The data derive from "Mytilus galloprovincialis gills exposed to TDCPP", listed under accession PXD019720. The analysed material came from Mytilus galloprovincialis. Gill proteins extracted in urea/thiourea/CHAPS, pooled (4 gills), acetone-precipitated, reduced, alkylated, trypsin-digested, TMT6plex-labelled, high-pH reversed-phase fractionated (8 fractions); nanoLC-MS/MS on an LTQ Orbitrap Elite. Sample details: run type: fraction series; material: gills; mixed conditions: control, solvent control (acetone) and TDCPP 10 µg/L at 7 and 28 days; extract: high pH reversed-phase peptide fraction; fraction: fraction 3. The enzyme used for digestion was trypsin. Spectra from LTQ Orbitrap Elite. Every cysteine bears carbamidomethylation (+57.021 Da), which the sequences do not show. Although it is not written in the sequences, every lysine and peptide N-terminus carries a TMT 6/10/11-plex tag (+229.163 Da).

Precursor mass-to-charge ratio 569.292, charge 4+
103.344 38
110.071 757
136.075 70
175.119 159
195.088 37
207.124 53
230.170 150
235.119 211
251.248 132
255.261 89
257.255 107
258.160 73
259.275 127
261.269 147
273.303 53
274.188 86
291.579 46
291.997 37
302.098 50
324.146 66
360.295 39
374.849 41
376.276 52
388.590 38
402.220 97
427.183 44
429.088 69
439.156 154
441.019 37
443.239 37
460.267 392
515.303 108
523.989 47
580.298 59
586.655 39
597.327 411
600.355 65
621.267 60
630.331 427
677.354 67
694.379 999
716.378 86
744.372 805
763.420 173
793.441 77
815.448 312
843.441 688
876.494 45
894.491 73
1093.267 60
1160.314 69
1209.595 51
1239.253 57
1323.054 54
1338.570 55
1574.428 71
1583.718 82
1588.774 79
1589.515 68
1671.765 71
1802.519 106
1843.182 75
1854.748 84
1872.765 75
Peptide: DGLDNVHGEDVTVPHWVR
Match confidence: almost certain
PTMs: only the fixed ones | Formula: C97[13C]4H153N28[15N]O31 | Theoretical neutral mass: 2273.1392 Da | Explained intensity: 70% | Precursor neutral mass: 2273.139 Da
Peak identities: {"imm(H)": 110.071, "y1": 175.119, "internal HG": 195.088, "internal PH-28": 207.124, "cleaved tag": 230.170, "internal PH": 235.119, "y2": 274.188, "internal GED": 302.098, "internal HW": 324.146, "b2": 402.220, "internal HGED": 439.156, "y3-17": 443.239, "y3": 460.267, "b3": 515.303, "y4-17": 580.298, "y4": 597.327, "b4": 630.331, "y5-17": 677.354, "y5": 694.379, "a5": 716.378, "b5": 744.372, "y6": 793.441, "a6": 815.448, "b6": 843.441, "y7": 894.491}